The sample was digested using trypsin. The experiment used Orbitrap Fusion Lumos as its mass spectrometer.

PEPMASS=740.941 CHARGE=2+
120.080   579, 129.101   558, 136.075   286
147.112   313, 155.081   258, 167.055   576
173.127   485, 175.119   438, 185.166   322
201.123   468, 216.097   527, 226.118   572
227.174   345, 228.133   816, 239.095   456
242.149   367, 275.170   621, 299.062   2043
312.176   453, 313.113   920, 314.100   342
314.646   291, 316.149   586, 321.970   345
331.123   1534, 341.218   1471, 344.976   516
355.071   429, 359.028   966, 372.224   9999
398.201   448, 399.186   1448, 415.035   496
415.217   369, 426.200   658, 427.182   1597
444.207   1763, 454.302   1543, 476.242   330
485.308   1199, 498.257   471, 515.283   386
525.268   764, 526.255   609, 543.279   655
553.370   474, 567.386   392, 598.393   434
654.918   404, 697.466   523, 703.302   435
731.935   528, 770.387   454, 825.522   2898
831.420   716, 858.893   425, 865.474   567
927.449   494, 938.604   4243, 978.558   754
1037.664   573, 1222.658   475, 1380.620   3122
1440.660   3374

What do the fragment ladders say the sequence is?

The precursor's neutral mass is 1479.867 Da, given m/z 740.941 and charge 2+.

y ions: C-terminus first, starting mass water plus a proton (19.018):
y1 147.112: +128.094 = K
y? 275.170: +128.058 = a gap that could be Q, or A + G
y? 372.224: +97.054 = P
y? 485.308: +113.084 = L/I
y? 598.393: +113.085 = L/I
y? 697.466: +99.073 = V
y? 825.522: +128.056 = a gap that could be Q, or A + G
y? 938.604: +113.082 = L/I
y? 1037.664: +99.060 = V
Delta mass, final y ion to intact peptide (MH+): 443.21 = an unread stretch

b ions in order from the N-terminus, measured from a proton (1.007):
b2 216.097: +215.090 = a gap that could be N + T, or Q + S
b3 331.123: +115.026 = D
b4 444.207: +113.084 = L/I
b5 543.279: +99.072 = V

Sequence with mass gaps: [gap 215.090]DLVL[gap 128.056]VLLP[gap 128.058]K. L stands for leucine or isoleucine, which have the same mass.

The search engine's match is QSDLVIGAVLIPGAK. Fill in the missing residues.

The gap of 215.090 is QS, calculated 215.091.
The gap of 128.056 is GA, calculated 128.059.
The gap of 128.058 is GA, calculated 128.059.
The whole peptide comes to 1479.866 Da, against 1479.867 measured.

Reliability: confident
Fragment ions:
147.112,y1+
275.170,y3+
372.224,y4+
485.308,y5+
598.393,y6+
697.466,y7+
825.522,y9+
938.604,y10+
1037.664,y11+
216.097,b2+
331.123,b3+
444.207,b4+
543.279,b5+
129.101,y1-H2O+
201.123,y2-NH3+
313.113,b3-H2O+
314.100,b3-NH3+
426.200,b4-H2O+
427.182,b4-NH3+
525.268,b5-H2O+
526.255,b5-NH3+
865.474,b9-H2O+
978.558,b10-H2O+
515.283,a5+
731.935,parent-H2O++
155.081,int(PG)
226.118,int(PGA)
227.174,int(LI)
228.133,int(GAV)
242.149,int(IGA)
316.149,int(SDL)
341.218,int(VIGA)
415.217,int(SDLV)